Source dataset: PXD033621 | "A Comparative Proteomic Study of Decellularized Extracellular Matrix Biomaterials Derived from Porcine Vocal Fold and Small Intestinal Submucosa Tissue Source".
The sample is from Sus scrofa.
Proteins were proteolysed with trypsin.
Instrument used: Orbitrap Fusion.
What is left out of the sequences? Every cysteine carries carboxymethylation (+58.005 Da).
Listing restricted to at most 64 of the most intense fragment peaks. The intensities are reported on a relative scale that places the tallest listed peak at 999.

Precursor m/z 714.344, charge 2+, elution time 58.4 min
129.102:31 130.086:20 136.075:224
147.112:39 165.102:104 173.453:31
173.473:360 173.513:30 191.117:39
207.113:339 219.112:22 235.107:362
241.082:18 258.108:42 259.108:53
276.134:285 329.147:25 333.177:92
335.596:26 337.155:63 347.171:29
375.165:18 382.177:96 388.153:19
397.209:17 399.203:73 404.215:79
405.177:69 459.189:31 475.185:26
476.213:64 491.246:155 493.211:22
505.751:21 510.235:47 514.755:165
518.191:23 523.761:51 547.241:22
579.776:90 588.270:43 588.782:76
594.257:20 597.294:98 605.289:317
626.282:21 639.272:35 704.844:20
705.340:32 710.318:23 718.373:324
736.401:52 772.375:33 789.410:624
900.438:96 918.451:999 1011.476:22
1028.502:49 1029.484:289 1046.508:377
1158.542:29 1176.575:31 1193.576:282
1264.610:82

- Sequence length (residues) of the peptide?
  13 amino acid residues.

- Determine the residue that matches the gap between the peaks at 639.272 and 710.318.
  A residue mass of 71.037, that of alanine (A), matches the observed gap of 71.046.

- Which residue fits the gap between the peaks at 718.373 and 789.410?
  Gap: 71.037 | Match: alanine (A) | Residue mass: 71.037

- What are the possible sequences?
  YAFQEALNSAGEK [99%]

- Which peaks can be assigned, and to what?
  129.102 y1-H2O, 130.086 y1-NH3, 136.075 imm Y, 147.112 y1, 191.117 AF-CO internal, 207.113 a2, 219.112 AF internal, 235.107 b2, 258.108 QE internal, 276.134 FQ internal, 329.147 QEA internal, 333.177 y3, 347.171 AFQ internal, 382.177 b3, 404.215 y4, 405.177 FQE internal, 476.213 AFQE internal, 491.246 y5, 493.211 b4-NH3, 510.235 b4, 514.755 y10-H2O++, 523.761 y10++, 588.782 y11-NH3++, 597.294 y11++, 605.289 y6, 639.272 b5, 705.340 p-H2O++, 710.318 b6, 718.373 y7, 772.375 y8-NH3, 789.410 y8, 900.438 y9-H2O, 918.451 y9, 1028.502 y10-H2O, 1029.484 y10-NH3, 1046.508 y10, 1193.576 y11, 1264.610 y12

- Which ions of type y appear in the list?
  y1, y3, y4, y5, y6, y7, y8, y9, y10, y11 and y12.

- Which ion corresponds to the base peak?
  Assignment for m/z 918.451: y9, i.e. the last 9 residues (EALNSAGEK), charge 1+.